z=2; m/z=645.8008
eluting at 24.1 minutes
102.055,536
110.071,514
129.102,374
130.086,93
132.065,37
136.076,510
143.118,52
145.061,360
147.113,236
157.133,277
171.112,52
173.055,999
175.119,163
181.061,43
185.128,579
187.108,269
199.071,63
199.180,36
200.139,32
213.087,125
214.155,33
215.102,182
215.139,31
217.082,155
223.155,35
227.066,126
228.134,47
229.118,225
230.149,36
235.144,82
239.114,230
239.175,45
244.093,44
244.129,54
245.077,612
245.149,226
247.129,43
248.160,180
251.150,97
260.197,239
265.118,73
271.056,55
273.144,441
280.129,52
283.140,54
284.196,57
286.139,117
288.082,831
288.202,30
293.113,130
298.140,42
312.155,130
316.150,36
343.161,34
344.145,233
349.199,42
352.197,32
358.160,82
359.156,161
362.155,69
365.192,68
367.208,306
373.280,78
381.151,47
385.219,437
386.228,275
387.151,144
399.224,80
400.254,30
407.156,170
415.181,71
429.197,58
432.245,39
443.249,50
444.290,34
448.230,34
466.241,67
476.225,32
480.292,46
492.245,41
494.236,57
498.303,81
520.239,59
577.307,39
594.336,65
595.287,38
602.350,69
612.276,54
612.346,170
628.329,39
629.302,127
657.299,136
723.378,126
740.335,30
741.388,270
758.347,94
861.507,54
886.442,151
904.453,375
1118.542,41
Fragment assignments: y1 +K = 147.113 | y2 +T = 248.160 | y3 +H = 385.219 | y4 +L = 498.303 | y5 +N = 612.346 | y6 +E = 741.388 | y7 +Y = 904.453 | y9 +DV = 1118.542 | b1 +[+43.0058]-E = 173.055 | b2 +D = 288.082 | b3 +V = 387.151 | y1-H2O = 129.102 | y1-NH3 = 130.086 | y2-H2O = 230.149 | y3-H2O = 367.208 | y4-H2O = 480.292 | y5-H2O = 594.336 | y6-H2O = 723.378 | y7-H2O = 886.442 | a1 = 145.061 | a3 = 359.156 | internal DV-CO = 187.108 | internal NL-CO = 200.139 | internal DV = 215.102 | internal LH-CO = 223.155 | internal NL = 228.134 | internal HT = 239.114 | internal EN = 244.093 | internal LH = 251.150 | internal YE-CO = 265.118 | internal YE = 293.113 | internal LHT = 352.197 | internal NLH = 365.192 | internal YEN = 407.156 | internal NLHT = 466.241 | internal ENLH = 494.236 | internal YENL = 520.239 | imm. E = 102.055 | imm. H = 110.071 | imm. Y = 136.076
Suggested sequence: [+43.0058]-EDVYENLHTK 99%
Modifications: carbamylation on the N-terminus
Intensity explained: 58%
Source protein: Tyrosine-protein phosphatase non-receptor type 6 (PTPN6, P29350)
Position in protein: 561-570
Precursor neutral mass: 1289.587 Da
Residues whose order the peaks leave open: none

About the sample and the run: The sample was taken from Homo sapiens. Sample conditions: clinical group: histologically normal; time: adult; material: monocytes; extract: basic reversed-phase peptide fractionation; method: basic reversed-phase fractionation, LTQ Orbitrap Velos; fraction: 10. Digestion was done with trypsin. For these spectra the fragmentation method was HCD.